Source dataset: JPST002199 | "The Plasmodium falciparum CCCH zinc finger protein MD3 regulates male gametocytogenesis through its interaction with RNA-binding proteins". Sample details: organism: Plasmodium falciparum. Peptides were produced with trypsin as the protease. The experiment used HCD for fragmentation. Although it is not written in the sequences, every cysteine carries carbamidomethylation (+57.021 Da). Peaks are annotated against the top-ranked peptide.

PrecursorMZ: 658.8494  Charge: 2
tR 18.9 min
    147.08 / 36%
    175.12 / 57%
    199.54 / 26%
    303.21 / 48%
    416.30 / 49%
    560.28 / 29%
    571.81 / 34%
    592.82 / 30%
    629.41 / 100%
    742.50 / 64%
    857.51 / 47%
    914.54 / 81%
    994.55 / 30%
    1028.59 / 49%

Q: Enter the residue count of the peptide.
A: Residues: 12.

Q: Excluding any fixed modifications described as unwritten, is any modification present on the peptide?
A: Negative.

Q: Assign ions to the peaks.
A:
y1	175.12
y2	303.21
y3	416.30
y5	629.41
y6	742.50
y7	857.51
y8	914.54
y9	1028.59
y10(2+)	571.81
a2	147.08

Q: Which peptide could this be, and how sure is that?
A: SSNNGDINVIKR (prob. 0.99)

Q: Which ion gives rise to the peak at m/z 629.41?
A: That's y5 at m/z 629.41, in other words the last 5 residues (NVIKR), charge 1+.

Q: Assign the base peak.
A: You are looking at y5 at m/z 629.41, which corresponds to the last 5 residues (NVIKR), charge 1+.